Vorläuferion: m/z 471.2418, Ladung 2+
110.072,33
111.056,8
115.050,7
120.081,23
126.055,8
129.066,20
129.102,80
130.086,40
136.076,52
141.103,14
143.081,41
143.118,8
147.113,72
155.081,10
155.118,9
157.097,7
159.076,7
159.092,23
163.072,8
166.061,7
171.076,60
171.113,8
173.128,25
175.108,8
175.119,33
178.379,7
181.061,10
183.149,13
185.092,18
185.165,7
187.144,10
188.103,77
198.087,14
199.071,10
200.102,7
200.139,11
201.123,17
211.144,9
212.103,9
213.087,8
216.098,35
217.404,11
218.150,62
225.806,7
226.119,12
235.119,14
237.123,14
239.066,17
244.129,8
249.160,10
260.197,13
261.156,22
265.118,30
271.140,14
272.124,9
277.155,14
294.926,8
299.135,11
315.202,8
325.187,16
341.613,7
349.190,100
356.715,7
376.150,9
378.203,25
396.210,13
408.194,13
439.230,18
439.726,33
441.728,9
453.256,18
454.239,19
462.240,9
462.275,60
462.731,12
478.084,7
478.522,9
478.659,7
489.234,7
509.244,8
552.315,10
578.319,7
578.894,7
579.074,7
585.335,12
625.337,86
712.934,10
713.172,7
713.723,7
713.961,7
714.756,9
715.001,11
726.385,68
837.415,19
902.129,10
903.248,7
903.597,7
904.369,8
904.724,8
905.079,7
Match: NTTYIMAK
Assignment confidence: near certain, 99%
Modified residues: none
Calculated mass: 940.4688 Da
Precursor mass error: +0.3 ppm
Neutral mass: 940.469 Da
What each peak is:
mz,ion
349.190,y3
625.337,y5
129.102,y1-H2O
188.103,a2
147.113,y1
726.385,y6
218.150,y2
462.275,y4
136.076,Imm-Y
130.086,y1-NH3
216.098,b2
378.203,internal-TYI
201.123,y2-NH3
198.087,b2-H2O
408.194,internal-YIM
462.731,precursor-NH3++
299.135,b3-H2O
200.139,y2-H2O
199.071,b2-NH3
462.240,precursor-H2O++
509.244,internal-TYIM

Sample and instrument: The sample analysed here came from Phaffia rhodozyma. Proteolysis: trypsin. The mass spectrometer used was Q Exactive HF-X, with HCD as the fragmentation method.